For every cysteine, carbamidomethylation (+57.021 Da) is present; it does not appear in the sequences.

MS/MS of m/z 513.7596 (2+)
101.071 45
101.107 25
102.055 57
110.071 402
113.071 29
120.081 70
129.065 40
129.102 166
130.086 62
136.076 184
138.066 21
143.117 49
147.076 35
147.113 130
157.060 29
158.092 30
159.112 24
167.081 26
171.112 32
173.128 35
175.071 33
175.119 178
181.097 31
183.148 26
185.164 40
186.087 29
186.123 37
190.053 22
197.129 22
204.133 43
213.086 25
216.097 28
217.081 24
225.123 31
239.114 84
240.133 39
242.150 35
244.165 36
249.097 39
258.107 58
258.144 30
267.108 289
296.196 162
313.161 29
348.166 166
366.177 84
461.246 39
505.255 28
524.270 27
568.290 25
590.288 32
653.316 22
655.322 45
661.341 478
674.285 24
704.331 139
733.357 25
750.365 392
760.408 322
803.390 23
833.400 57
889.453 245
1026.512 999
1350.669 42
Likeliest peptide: HEVPQNFR
ID confidence: 0.98
Mods: none
Chemical formula: C45H67N15O13
Calculated monoisotopic mass: 1025.5043 Da
Intensity explained: 57%
Bonds covered: 4 of 7
Observed mass: 1025.505 Da
Fragment annotation: 175.119 [y1]; 661.341 [y5]; 760.408 [y6]; 889.453 [y7]; 267.108 [b2]; 366.177 [b3]; 158.092 [y1-NH3]; 249.097 [b2-H2O]; 348.166 [b3-H2O]; 239.114 [a2]; 1026.512 [parent]; 101.071 [imm(Q)]; 102.055 [imm(E)]; 110.071 [imm(H)]; 120.081 [imm(F)]

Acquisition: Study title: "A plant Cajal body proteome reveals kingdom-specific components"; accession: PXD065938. The sample comes from Nicotiana benthamiana. The sample: material: leaf nuclear fractions and isolated Cajal bodies; extract: fluorescence-activated sorted nuclei and particles, crosslink reversed; method: label-free, Orbitrap Exploris 480, top20 HCD; pooled peak list. The protease here was trypsin. Fragments with a clear isotope pattern were recalculated as singly charged ions.